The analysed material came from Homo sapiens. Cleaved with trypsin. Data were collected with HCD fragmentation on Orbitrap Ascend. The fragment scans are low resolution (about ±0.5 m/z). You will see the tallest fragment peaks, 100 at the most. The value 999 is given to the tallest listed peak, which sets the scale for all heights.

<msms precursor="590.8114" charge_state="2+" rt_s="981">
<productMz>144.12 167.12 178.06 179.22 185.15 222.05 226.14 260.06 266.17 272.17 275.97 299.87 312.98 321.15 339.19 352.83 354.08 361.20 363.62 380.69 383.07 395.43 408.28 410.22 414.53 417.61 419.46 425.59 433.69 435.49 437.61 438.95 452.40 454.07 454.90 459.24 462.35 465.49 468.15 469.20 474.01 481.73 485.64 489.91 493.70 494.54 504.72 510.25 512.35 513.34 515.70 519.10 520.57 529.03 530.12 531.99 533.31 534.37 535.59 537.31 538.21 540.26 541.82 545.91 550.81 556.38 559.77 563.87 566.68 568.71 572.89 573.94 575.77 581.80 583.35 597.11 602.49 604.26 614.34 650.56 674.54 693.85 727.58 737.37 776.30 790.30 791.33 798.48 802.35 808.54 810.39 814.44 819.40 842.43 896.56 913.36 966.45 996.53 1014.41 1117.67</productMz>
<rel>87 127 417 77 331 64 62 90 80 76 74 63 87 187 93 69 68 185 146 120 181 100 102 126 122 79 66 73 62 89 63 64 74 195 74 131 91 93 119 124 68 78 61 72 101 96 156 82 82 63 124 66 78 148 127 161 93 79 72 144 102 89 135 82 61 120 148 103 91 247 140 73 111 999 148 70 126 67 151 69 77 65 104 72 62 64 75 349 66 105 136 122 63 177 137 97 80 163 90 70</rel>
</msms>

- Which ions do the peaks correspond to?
  167.12 [y1-H2O]; 185.15 [y1]; 321.15 [y3-H2O]; 339.19 [y3]; 383.07 [b3]; 408.28 [y4-H2O]; 581.80 [p-H2O++]; 614.34 [y6]; 737.37 [b7-H2O]; 798.48 [y8]; 814.44 [a8]; 842.43 [b8]; 913.36 [y9]; 996.53 [b10]; 1014.41 [y10]

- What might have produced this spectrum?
  R(+10)TDALTSSPGR(+10)
Est. probability: 99%

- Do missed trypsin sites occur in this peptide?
  Count: 0.

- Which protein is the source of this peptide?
  DNA replication licensing factor MCM2 (MCM2, P49736), residues 34 to 44.

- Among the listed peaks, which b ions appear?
  b3, b8 and b10.

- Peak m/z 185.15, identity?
  For m/z 185.15, the assignment is y1: the last residue (R), charge 1+.